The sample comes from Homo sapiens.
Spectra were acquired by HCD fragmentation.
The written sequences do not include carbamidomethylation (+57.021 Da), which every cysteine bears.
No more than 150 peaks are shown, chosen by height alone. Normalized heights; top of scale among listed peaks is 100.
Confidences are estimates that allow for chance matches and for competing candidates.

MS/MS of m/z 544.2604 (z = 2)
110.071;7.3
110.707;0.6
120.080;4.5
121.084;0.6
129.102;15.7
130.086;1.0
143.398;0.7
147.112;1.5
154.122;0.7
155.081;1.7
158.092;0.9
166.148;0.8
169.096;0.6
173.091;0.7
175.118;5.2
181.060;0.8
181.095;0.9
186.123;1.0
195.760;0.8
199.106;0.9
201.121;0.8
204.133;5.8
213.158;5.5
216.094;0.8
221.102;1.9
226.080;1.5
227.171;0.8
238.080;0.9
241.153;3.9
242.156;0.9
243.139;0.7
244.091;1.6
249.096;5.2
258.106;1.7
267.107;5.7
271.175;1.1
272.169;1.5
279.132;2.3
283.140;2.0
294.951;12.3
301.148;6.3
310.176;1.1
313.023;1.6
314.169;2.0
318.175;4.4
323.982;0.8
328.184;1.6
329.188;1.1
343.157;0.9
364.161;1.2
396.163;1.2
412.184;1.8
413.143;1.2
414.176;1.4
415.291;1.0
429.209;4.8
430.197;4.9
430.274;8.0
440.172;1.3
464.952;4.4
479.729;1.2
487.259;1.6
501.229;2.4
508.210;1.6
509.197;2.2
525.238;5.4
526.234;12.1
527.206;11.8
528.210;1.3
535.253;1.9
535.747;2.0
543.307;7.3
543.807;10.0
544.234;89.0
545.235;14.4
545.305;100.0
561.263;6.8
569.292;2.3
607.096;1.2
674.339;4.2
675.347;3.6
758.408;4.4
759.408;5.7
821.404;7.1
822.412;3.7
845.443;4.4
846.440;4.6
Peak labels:
- immonium H, 110.071
- immonium F, 120.080
- immonium F+i, 121.084
- y1-H2O, 129.102
- y1-NH3, 130.086
- y1, 147.112
- y2-H2O, 186.123
- y2, 204.133
- b2-H2O, 249.096
- b2, 267.107
- y3-NH3, 301.148
- y3, 318.175
- b3-H2O, 396.163
- b3, 414.176
- y4-H2O, 429.209
- y4-NH3, 430.197
- precursor-H2O²⁺, 535.253
- precursor-NH3²⁺, 535.747
- y5, 561.263
- y6, 674.339
- y6+i, 675.347
- y7, 821.404
- y7+i, 822.412
Possible identities: {"EHFLNENGK": "almost certain, 99%"}
Modified residues: none; Calculated monoisotopic mass: 1086.5094 Da; Error: -2.9 ppm; Share of listed intensity explained: 22%; Backbone bonds with an ion: 6 of 8; Protein match: Cytochrome P450 2E1 (CYP2E1, P05181); Position in protein: 412-420; Species: Homo sapiens; Observed mass: 1086.506 Da; Order not fixed by the main ion series: E1-H2, N5-E6